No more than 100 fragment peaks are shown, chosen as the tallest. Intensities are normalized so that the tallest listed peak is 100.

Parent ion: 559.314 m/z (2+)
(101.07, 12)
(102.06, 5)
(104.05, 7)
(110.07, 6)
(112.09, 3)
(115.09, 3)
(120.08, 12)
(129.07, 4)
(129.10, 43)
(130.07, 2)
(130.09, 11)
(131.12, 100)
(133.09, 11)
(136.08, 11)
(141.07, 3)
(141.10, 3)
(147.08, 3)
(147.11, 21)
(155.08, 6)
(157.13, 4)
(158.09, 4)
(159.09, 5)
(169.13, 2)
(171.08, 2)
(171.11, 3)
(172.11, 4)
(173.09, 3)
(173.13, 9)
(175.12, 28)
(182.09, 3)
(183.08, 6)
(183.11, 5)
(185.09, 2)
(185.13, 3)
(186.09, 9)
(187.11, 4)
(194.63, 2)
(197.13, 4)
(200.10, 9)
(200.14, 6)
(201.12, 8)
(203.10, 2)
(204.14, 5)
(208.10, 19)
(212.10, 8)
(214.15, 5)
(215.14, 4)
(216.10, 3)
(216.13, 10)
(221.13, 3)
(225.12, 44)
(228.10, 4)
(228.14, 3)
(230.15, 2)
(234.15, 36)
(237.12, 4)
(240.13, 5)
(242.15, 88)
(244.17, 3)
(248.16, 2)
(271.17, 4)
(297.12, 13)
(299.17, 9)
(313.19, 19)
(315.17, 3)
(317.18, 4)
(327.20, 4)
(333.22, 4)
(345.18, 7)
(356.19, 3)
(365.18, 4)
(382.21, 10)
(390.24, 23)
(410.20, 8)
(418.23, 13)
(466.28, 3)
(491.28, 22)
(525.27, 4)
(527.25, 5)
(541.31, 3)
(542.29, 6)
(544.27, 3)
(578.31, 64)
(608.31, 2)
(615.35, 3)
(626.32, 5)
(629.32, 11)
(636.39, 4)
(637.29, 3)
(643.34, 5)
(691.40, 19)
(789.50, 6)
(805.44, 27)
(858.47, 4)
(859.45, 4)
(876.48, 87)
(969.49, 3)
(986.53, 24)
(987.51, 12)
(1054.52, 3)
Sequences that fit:
  LQANISTGVSK (prob. 0.99)
Formula: C47H84N14O17
Explained intensity: 61%
Cleavages seen: 9 of 10
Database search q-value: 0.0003
Organism: Homo sapiens
Order not fixed by the main ion series: L1-Q2
Peak assignments:
242.15: b2
876.48: y9
578.31: y6
225.12: b2-NH3
129.10: y1-H2O
234.15: y2
805.44: y8
986.53: y10-H2O
390.24: y4
491.28: y5
147.11: y1
313.19: b3
691.40: y7
987.51: y10-NH3
101.07: imm Q
130.09: y1-NH3
216.13: y2-H2O
186.09: internal AN
200.10: internal QA
173.13: internal IS-CO
299.17: internal ANI
201.12: internal IS
410.20: b4-NH3
345.18: internal STGV
200.14: internal NI-CO
183.11: internal IS-H2O
214.15: a2
333.22: y3
187.11: internal VS
172.11: internal QA-CO
158.09: internal AN-CO
858.47: y9-H2O
859.45: y9-NH3
315.17: internal NIS
228.14: internal NI

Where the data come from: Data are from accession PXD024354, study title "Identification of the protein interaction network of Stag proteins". Organism of origin: Homo sapiens. Experimental condition: strain: HCT116 RAD21-mAID-mClover OsTIR1; material: chromatin-bound protein immunoprecipitate. Protein digestion was performed with trypsin. Instrument for these spectra: Q Exactive. Charge deconvolution was applied to those fragments whose charge was readable.